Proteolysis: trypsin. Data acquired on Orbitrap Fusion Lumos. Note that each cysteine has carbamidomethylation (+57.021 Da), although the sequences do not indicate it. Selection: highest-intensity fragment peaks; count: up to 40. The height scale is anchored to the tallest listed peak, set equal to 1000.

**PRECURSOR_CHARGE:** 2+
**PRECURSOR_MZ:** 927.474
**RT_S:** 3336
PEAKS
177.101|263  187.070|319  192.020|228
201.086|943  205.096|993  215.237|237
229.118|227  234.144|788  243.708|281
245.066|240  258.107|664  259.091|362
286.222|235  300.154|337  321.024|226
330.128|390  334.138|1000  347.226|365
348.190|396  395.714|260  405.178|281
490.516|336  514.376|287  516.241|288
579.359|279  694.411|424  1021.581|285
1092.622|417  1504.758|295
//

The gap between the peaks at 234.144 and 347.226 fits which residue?
Observed difference: 113.082. Matching residue: leucine or isoleucine (L/I). Residue mass: 113.084.

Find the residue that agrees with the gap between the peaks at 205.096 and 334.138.
Difference 129.042, in line with glutamate (E) (residue mass 129.043).

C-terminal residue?
Lysine, symbol K.

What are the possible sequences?
FGEAEEVADLVSFLISK
ID confidence: very strong
Competing matches: n/a

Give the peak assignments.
[(234.144, "y2"), (347.226, "y3"), (694.411, "y6"), (1021.581, "y9"), (1092.622, "y10"), (205.096, "b2"), (334.138, "b3"), (405.178, "b4"), (177.101, "a2"), (187.070, "internal GE"), (201.086, "internal EA"), (229.118, "internal EV"), (258.107, "internal GEA"), (259.091, "internal EE"), (300.154, "internal EVA"), (330.128, "internal EAE"), (348.190, "internal SFL")]

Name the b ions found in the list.
b2, b3 and b4.

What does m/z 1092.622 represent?
The ion y10 gives the peak at m/z 1092.622; it corresponds to the last 10 residues (ADLVSFLISK), charge 1+.

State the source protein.
Short-chain dehydrogenase/reductase SDR (Fjoh_1107, A5FKY1), residues 209 to 225.

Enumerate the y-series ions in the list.
y2, y3, y6, y9 and y10.